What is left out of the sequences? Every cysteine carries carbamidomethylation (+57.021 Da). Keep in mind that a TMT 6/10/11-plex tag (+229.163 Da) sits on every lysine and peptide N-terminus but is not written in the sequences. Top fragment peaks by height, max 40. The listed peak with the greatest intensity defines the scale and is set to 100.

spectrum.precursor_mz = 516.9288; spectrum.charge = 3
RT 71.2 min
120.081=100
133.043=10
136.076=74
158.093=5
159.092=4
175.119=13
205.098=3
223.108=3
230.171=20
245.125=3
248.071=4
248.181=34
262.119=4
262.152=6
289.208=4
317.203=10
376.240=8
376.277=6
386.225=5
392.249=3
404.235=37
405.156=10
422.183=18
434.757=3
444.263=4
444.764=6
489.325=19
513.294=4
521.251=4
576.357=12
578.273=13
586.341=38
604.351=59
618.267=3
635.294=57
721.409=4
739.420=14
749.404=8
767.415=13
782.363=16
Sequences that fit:
- SSLSYFGGVCSR [firm]
Modified residues: only the fixed ones | Formula: C64[13C]4H106N17[15N]O21S | Precursor error: +2.6 ppm | Bonds covered: 10 of 11 | Taxon: Mus musculus
Peak identities: 120.081 -> F immonium, 133.043 -> C(cam) immonium, 136.076 -> Y immonium, 158.093 -> y1-NH3, 175.119 -> y1, 205.098 -> int FG, 230.171 -> intact tag, 245.125 -> y2-NH3, 248.071 -> int CS, 262.119 -> int FGG, 262.152 -> y2, 289.208 -> a1, 317.203 -> b1, 376.240 -> a2, 386.225 -> b2-H2O, 404.235 -> b2, 405.156 -> y3-NH3, 422.183 -> y3, 489.325 -> a3, 521.251 -> y4, 576.357 -> a4, 578.273 -> y5, 586.341 -> b4-H2O, 604.351 -> b4, 618.267 -> y6-NH3, 635.294 -> y6, 739.420 -> a5, 749.404 -> b5-H2O, 767.415 -> b5, 782.363 -> y7

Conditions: Sample: Mus musculus. The protein sample was treated with trypsin for digestion. Data acquired on Orbitrap Fusion Lumos.